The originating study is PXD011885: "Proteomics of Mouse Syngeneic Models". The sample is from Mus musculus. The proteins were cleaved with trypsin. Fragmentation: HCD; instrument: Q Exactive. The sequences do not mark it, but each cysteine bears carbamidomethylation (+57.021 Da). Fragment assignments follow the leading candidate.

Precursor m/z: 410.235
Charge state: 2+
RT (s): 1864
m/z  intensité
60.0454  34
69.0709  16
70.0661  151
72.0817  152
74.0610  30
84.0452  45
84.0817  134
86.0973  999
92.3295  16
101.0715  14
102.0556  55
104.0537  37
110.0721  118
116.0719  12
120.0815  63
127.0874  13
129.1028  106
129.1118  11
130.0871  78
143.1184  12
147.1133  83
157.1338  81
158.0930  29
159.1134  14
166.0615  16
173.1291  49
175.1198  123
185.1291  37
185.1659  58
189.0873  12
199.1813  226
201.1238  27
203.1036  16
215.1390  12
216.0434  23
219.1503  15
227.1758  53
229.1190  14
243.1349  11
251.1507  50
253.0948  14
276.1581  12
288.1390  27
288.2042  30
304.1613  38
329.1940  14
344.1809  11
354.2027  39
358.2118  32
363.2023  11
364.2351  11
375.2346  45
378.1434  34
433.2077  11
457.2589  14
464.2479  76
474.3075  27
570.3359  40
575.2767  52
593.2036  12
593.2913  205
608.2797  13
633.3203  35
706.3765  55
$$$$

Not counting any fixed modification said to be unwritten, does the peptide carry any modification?
The answer is no.

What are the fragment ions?
175.1198 (y1 +R) | 363.2023 (y3 +ST) | 464.2479 (y4 +T) | 593.2913 (y5 +E) | 706.3765 (y6 +L) | 227.1758 (b2 +IL) | 158.0930 (y1-NH3) | 575.2767 (y5-H2O) | 199.1813 (a2) | 189.0873 (int TS) | 215.1390 (int LE-CO) | 243.1349 (int LE) | 344.1809 (int LET) | 60.0454 (imm S) | 74.0610 (imm T) | 84.0452 (imm E-H2O) | 86.0973 (imm L/I) | 102.0556 (imm E)

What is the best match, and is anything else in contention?
  ILETSTR 99%